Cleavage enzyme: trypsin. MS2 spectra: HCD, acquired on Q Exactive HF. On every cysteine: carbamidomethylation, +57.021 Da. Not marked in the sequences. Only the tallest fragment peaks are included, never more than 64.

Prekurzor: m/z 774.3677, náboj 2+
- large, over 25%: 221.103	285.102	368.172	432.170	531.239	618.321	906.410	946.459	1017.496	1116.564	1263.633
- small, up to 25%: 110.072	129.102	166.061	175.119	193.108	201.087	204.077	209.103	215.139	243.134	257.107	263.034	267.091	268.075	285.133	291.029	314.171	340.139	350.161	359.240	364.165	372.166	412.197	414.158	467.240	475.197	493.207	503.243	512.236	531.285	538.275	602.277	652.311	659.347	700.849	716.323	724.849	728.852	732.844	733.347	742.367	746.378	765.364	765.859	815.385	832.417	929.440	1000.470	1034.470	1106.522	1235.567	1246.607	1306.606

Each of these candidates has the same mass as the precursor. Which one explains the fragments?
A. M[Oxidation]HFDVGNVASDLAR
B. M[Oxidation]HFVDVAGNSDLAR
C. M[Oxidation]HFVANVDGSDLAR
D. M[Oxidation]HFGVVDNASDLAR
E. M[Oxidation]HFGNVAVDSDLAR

Selected: C, M[Oxidation]HFVANVDGSDLAR.

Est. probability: 99%
Marked peaks: {"110.072": "imm(H)", "175.119": "y1", "221.103": "b2-CH4SO", "257.107": "a2", "267.091": "b2-H2O", "285.102": "b2", "285.133": "HF internal", "359.240": "y3", "368.172": "b3-CH4SO", "414.158": "b3-H2O", "432.170": "b3", "467.240": "b4-CH4SO", "503.243": "a4", "531.239": "b4", "538.275": "b5-CH4SO", "602.277": "b5", "618.321": "y6", "700.849": "y13 2+", "716.323": "b6", "733.347": "y7", "742.367": "parent-CH4SO 2+", "765.364": "parent-H2O 2+", "765.859": "parent-NH3 2+", "815.385": "b7", "832.417": "y8", "929.440": "y9-NH3", "946.459": "y9", "1000.470": "y10-NH3", "1017.496": "y10", "1116.564": "y11", "1246.607": "y12-NH3", "1263.633": "y12"}
Another precursor seems to contribute: LEAESLCSGAEVQR, 2+, precursor 774.87. Ions: b2 243.134, b3 314.171, y4 531.285, y6 659.347, y7 746.378, y8 906.410, y10 1106.522, y11 1235.567, y12 1306.606